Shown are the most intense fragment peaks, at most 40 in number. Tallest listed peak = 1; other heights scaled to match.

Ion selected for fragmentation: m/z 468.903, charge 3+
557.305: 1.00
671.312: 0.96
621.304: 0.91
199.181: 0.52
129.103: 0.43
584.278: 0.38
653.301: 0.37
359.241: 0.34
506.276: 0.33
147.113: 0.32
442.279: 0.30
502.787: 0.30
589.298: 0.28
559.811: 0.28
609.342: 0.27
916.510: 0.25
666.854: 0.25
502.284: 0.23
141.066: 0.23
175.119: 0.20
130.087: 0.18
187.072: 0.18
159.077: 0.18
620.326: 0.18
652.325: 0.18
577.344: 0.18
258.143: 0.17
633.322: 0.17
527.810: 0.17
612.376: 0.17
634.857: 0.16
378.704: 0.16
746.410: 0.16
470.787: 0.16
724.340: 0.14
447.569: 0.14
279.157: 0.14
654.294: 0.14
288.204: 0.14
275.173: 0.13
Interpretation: TNRPDSIDM[Oxidation]ALR
Conf.: 99%
PTMs: oxidation on M9; Formula: C56H97N19O21S; Theoretical neutral mass: 1403.6827 Da; Share of listed intensity explained: 48%; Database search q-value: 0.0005; Organism: Methanococcus maripaludis; Observed mass: 1403.687 Da; Termini: one end was not made by the enzyme; Residues whose order the peaks leave open: N2-D5
Peaks accounted for: y1 175.119, y2 288.204, y3 359.241, y4-CH4SO 442.279, precursor-CH4SO+++ 447.569, y4 506.276, y5-CH4SO 557.305, b5 584.278, y11-CH4SO++ 620.326, y5 621.304, y11++ 652.325, b6-H2O 653.301, b6 671.312

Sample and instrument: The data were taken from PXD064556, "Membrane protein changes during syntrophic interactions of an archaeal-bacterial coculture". Organisms in this study: Nitratidesulfovibrio vulgaris str. Hildenborough and Methanococcus maripaludis S2. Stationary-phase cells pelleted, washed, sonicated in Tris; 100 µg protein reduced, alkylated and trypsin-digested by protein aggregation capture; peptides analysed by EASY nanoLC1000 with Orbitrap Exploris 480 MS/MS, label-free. The sample: treatment: monoculture; material: whole cells; medium: CCMA medium, anaerobic, 37 °C; time: stationary phase. Proteins were cut into peptides with trypsin. How were the spectra acquired? On Orbitrap Exploris 480, using HCD.